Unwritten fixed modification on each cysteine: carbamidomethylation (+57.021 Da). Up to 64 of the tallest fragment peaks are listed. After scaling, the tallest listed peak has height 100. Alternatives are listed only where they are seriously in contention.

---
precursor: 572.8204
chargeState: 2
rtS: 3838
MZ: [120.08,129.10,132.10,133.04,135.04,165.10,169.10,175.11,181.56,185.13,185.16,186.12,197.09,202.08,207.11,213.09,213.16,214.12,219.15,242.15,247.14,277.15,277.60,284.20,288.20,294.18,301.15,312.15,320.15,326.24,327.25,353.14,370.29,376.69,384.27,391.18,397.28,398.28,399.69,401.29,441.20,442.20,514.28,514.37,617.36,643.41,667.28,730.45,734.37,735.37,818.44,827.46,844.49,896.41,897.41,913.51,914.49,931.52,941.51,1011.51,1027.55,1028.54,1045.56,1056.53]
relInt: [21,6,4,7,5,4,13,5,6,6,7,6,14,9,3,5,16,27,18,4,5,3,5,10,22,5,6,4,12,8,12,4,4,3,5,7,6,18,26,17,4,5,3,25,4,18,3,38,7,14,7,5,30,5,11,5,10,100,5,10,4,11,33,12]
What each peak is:
- y1, 132.10
- y2, 288.20
- y3, 401.29
- y4, 514.37
- y5, 643.41
- y6, 730.45
- y7, 844.49
- y8, 931.52
- y9, 1045.56
- b2, 214.12
- b3, 301.15
- y7-NH3, 827.46
- y8-H2O, 913.51
- y8-NH3, 914.49
- y9-H2O, 1027.55
- y9-NH3, 1028.54
- y9-H2O^2, 514.28
- b2-NH3, 197.09
- a2, 186.12
- internal NS, 202.08
Possible peptides:
* VNSNSELIRL, 0.99
Elemental formula: C48H85N15O17 | Precursor mass error: +1.3 ppm | Matched intensity: 53% | Bond coverage: 9 of 9 | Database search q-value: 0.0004 | Observed mass: 1143.626 Da | Order not shown by the fragments: none

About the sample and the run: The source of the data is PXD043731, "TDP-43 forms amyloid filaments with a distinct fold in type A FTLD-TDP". The analysed material came from Homo sapiens. Enzyme used for proteolysis: chymotrypsin. Spectra from Orbitrap Eclipse, fragmentation method HCD.